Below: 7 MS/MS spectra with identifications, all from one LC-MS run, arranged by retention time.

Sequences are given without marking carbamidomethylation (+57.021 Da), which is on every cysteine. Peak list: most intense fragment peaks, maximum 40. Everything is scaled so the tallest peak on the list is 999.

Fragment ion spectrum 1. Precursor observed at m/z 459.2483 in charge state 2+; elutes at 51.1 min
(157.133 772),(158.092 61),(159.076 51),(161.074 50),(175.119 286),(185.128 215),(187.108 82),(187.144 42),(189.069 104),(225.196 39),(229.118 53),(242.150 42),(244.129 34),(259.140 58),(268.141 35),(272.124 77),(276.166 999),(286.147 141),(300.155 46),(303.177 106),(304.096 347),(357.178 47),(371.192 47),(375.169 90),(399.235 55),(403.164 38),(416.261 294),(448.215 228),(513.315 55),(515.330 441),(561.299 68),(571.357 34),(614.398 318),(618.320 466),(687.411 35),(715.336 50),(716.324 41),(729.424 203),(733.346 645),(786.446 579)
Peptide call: MGDVVIQR
Certainty: very high
Competing matches: none
From protein: Oxidoreductase, zinc-binding dehydrogenase family (SPOA0430, Q5LKF1)
Ion assignments: y1-NH3 at 158.092, a2 at 161.074, y1 at 175.119, b2 at 189.069, internal-IQ at 242.150, internal-GDV at 272.124, y2-NH3 at 286.147, y2 at 303.177, b3 at 304.096, internal-GDVV at 371.192, a4 at 375.169, y3-NH3 at 399.235, b4 at 403.164, y3 at 416.261, y4 at 515.330, y5 at 614.398, y6 at 729.424, y7 at 786.446
Likely co-fragmented peptide: ALDGLGDTR, 2+, precursor 459.24. Ions: b2 at 185.128, y2 at 276.166, b3 at 300.155, b4 at 357.178, y4 at 448.215, y5 at 561.299, y6 at 618.320, y7 at 733.346

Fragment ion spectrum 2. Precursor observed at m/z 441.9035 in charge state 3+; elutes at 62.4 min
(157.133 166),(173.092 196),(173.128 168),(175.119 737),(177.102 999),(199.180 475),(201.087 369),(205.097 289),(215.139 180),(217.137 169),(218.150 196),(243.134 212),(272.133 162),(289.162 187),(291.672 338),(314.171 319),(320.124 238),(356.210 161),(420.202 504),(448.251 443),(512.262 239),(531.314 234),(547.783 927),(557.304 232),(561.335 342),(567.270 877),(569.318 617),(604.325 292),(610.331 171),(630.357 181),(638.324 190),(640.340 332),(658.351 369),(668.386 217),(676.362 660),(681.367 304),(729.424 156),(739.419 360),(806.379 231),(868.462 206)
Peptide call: RLETGTVFMNR
Certainty: high
Competing matches: none
Ion assignments: y1 at 175.119, y2-NH3 at 272.133, y2 at 289.162, y3 at 420.202, b5 at 557.304, y4 at 567.270, a6 at 630.357, b6-H2O at 640.340, b6 at 658.351

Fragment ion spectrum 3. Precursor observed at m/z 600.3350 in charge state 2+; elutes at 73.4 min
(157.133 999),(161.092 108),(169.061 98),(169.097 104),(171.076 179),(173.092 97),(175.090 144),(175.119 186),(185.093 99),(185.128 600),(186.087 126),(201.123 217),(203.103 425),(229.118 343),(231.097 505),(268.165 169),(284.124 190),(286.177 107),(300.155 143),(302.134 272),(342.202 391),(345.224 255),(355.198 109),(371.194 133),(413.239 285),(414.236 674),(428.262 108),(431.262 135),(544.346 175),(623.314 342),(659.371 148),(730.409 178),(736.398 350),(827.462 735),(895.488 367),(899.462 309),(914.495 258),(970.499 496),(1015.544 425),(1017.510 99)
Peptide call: AITSPADLNGLK
Certainty: very high
Competing matches: none
From protein: TRAP dicarboxylate transporter, DctP subunit, putative (SPO1721, Q5LSP4)
Ion assignments: a2 at 157.133, internal-PA at 169.097, internal-SP at 185.093, b2 at 185.128, internal-DL-CO at 201.123, internal-DL at 229.118, b3-H2O at 268.165, internal-PAD at 284.124, b3 at 286.177, internal-ADL at 300.155, b4-H2O at 355.198, y8++ at 414.236, y4 at 431.262, y5 at 544.346, y6 at 659.371, y7 at 730.409, y8 at 827.462, y9 at 914.495, y10 at 1015.544
Likely co-fragmented peptide: TEAYIYDAVR, 2+, precursor 600.80. Ions: y1 at 175.119, b2 at 231.097, b3 at 302.134, y3 at 345.224, y5 at 623.314, y6 at 736.398, y7 at 899.462, y8 at 970.499

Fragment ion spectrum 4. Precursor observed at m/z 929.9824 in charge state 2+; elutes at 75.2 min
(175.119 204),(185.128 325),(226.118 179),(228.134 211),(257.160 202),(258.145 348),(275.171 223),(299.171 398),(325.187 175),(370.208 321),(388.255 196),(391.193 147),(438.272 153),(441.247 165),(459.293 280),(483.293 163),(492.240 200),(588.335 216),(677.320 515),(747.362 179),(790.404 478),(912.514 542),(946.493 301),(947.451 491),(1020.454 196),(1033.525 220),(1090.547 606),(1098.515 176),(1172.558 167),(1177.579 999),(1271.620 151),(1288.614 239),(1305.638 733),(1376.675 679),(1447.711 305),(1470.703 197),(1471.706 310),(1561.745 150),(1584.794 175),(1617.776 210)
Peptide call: KLFGGGEEEPQVEALQK
Certainty: very high
Competing matches: none
From protein: LysM/phospholipid-binding domain protein (SPO3004, Q5LP46)
Ion assignments: y2-H2O at 257.160, y2-NH3 at 258.145, y2 at 275.171, internal-PQV at 325.187, y3 at 388.255, y4 at 459.293, y5 at 588.335, y8 at 912.514, b9 at 947.451, b11 at 1172.558, b12 at 1271.620, y14 at 1470.703, b14 at 1471.706, b15 at 1584.794, y15 at 1617.776
Likely co-fragmented peptide: LALNAAQSGSGVLGQTSER, 2+, precursor 929.98. Ions: y1 at 175.119, b2 at 185.128, y3 at 391.193, b5 at 483.293, y4 at 492.240, y6 at 677.320, y7 at 790.404, y9 at 946.493, y10 at 1033.525, y11 at 1090.547, y12 at 1177.579, y13 at 1305.638, y14 at 1376.675, y15 at 1447.711

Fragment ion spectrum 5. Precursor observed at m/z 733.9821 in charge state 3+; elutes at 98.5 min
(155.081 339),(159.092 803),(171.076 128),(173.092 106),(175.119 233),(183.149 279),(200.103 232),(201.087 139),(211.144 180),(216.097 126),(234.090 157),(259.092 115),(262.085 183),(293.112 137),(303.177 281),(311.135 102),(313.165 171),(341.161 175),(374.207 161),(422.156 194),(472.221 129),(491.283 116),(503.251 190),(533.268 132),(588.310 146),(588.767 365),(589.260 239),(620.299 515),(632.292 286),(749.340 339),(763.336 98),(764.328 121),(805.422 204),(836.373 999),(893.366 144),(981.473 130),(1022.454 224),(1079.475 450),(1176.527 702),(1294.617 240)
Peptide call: CTPIYEEMPGWSESTEGAR
Certainty: very high
Competing matches: none
From protein: Adenylosuccinate synthetase (purA, Q5LTU4)
Ion assignments: internal-PG at 155.081, immonium W at 159.092, y1 at 175.119, internal-PI-CO at 183.149, internal-PI at 211.144, a2 at 234.090, internal-EE at 259.092, b2 at 262.085, internal-YE at 293.112, y3 at 303.177, internal-PGW at 341.161, internal-PIY at 374.207, internal-YEE at 422.156, b4 at 472.221, internal-PIYE at 503.251, y5 at 533.268, y11++ at 588.767, y6 at 620.299, internal-PIYEE at 632.292, y7 at 749.340, internal-PIYEEM at 763.336, b6 at 764.328, y8 at 836.373, b7 at 893.366, y9 at 1022.454, y10 at 1079.475, y11 at 1176.527

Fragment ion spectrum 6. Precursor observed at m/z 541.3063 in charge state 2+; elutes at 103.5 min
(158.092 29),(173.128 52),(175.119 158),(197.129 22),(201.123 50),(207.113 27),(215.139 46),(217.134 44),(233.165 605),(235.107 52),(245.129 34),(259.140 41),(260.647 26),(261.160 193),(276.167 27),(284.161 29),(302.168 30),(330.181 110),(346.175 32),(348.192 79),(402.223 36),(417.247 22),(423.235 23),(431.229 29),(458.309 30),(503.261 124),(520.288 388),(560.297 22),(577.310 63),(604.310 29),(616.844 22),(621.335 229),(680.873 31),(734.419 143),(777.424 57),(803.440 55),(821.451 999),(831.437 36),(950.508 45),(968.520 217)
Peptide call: IFSLTPFTR
Certainty: very high
Competing matches: none
From protein: DEAD-box ATP-dependent RNA helicase RhpA (rhlE, Q5LTH1)
Ion assignments: y1-NH3 at 158.092, internal-SL-CO at 173.128, y1 at 175.119, internal-LT-H2O at 197.129, internal-SL at 201.123, internal-FS-CO at 207.113, internal-LT at 215.139, internal-PF-CO at 217.134, a2 at 233.165, internal-FS at 235.107, internal-PF at 245.129, y2-NH3 at 259.140, y4++ at 260.647, b2 at 261.160, y2 at 276.167, y5-H2O++ at 302.168, b3-H2O at 330.181, internal-TPF at 346.175, b3 at 348.192, y7-H2O++ at 402.223, y3 at 423.235, y4-NH3 at 503.261, y4 at 520.288, y5-NH3 at 604.310, y5 at 621.335, y6 at 734.419, y7-H2O at 803.440, y7 at 821.451, y8-H2O at 950.508, y8 at 968.520

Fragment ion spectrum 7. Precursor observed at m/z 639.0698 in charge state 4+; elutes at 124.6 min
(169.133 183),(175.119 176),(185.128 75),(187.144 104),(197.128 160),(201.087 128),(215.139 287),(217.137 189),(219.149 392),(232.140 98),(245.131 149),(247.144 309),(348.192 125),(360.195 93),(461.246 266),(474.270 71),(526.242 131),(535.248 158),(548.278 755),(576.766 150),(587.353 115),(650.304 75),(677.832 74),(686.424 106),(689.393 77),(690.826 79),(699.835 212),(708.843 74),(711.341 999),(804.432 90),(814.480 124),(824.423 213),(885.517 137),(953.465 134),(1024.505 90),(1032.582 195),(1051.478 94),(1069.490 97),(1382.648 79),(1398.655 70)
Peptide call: VFTPEQAERDAATIAEIYSTQGR
Certainty: very high
Competing matches: none
From protein: Outer membrane protein assembly factor BamA (bamA, Q5LSU6)
Ion assignments: y1 at 175.119, internal-IA at 185.128, internal-TI-CO at 187.144, internal-TI-H2O at 197.128, internal-AE at 201.087, internal-TI at 215.139, a2 at 219.149, y2 at 232.140, b2 at 247.144, b3 at 348.192, y3 at 360.195, y4 at 461.246, y5 at 548.278, b13-H2O++ at 699.835, b13++ at 708.843, y6 at 711.341, y7 at 824.423, y8 at 953.465, y9 at 1024.505, b13-H2O at 1398.655

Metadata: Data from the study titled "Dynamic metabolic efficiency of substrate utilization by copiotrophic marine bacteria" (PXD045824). The study covers Alteromonas macleodii and Ruegeria pomeroyi DSS-3. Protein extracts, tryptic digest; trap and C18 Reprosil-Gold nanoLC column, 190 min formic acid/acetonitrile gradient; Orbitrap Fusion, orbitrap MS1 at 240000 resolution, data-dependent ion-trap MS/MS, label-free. Enzymatic digestion was performed using trypsin. Instrument | Orbitrap Fusion.